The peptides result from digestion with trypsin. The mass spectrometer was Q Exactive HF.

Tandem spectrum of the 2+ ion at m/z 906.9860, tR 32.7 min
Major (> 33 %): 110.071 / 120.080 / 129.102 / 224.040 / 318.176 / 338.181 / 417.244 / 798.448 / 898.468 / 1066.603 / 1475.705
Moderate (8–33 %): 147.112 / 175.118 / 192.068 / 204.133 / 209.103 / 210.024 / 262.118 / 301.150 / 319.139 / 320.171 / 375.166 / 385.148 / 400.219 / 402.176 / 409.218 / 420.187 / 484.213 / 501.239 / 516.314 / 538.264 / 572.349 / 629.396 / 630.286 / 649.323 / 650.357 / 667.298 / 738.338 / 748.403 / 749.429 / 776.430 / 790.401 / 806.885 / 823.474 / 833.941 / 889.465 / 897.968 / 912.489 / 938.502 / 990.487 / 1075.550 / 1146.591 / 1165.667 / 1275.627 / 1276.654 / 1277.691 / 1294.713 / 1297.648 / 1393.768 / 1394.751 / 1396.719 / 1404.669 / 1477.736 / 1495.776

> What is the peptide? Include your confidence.
FNGTVEVKDGHLVVNGK, 99%

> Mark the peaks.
[(318.176, "y3"), (417.244, "y4"), (110.071, "H immonium"), (129.102, "y1-18"), (120.080, "F immonium"), (1066.603, "y10"), (898.468, "precursor-17(2+)"), (402.176, "b4-18"), (1294.713, "y12"), (938.502, "y9"), (262.118, "b2"), (516.314, "y5"), (204.133, "y2"), (1165.667, "y11"), (823.474, "y8"), (897.968, "precursor-18(2+)"), (301.150, "y3-17"), (319.139, "b3"), (1396.719, "b13"), (749.429, "y7-17"), (776.430, "y15(2+)"), (501.239, "b5-18"), (1495.776, "b14"), (649.323, "b12(2+)"), (1393.768, "y13"), (420.187, "b4"), (629.396, "y6"), (400.219, "y4-17"), (990.487, "b9"), (147.112, "y1"), (1277.691, "y12-17"), (1297.648, "b12"), (748.403, "b14(2+)"), (630.286, "b6-18")]

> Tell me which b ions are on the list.
b2, b3, b4, b9, b12, b13 and b14.

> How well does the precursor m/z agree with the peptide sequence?
Against the calculated m/z of 906.9838, the error is +2.5 ppm.

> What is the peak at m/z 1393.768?
The ion y13 accounts for m/z 1393.768: the last 13 residues (VEVKDGHLVVNGK), charge 1+.

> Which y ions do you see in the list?
y1, y2, y3, y4, y5, y6, y8, y9, y10, y11, y12, y13 and y15.